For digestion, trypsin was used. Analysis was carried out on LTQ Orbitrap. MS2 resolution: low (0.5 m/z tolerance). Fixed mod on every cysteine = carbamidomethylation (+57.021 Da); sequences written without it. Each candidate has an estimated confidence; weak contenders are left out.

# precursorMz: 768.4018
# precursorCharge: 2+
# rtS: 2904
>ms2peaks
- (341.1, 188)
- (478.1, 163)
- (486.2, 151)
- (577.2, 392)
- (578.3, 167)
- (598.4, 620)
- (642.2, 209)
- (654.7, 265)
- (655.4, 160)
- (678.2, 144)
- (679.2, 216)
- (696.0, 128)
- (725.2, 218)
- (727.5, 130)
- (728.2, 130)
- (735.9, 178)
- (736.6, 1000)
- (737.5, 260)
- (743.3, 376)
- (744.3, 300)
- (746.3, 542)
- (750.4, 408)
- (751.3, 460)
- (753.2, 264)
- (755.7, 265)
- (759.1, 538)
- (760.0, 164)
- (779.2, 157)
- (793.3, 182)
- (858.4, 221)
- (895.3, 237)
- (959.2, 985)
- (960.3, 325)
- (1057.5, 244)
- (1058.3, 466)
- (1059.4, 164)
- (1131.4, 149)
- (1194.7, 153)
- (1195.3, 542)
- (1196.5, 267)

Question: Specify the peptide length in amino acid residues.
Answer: The peptide is 14 residues long.

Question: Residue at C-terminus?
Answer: R (arginine).

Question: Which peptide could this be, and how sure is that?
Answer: {"NLLHVTDTGVGM(ox)TR(+6)": "99%"}

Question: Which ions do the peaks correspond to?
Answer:
486.2 y4
642.2 y6
743.3 y7
858.4 y8
959.2 y9
1058.3 y10
1195.3 y11
598.4 y11++
654.7 y12++
341.1 b3
478.1 b4
577.2 b5
678.2 b6
793.3 b7
725.2 y7-H2O
759.1 parent-H2O++
578.3 b5 isotope
960.3 y9 isotope
1059.4 y10 isotope
1196.5 y11 isotope

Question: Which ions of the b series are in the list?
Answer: b3, b4, b5, b6 and b7.

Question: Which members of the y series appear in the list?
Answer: y4, y6, y7, y8, y9, y10, y11 and y12.

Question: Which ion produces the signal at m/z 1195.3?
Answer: Peak at m/z 1195.3, assigned y11: the last 11 residues (HVTDTGVGMTR), charge 1+.

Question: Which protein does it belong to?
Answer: Endoplasmin (Hsp90b1, P08113), residues 143 to 156.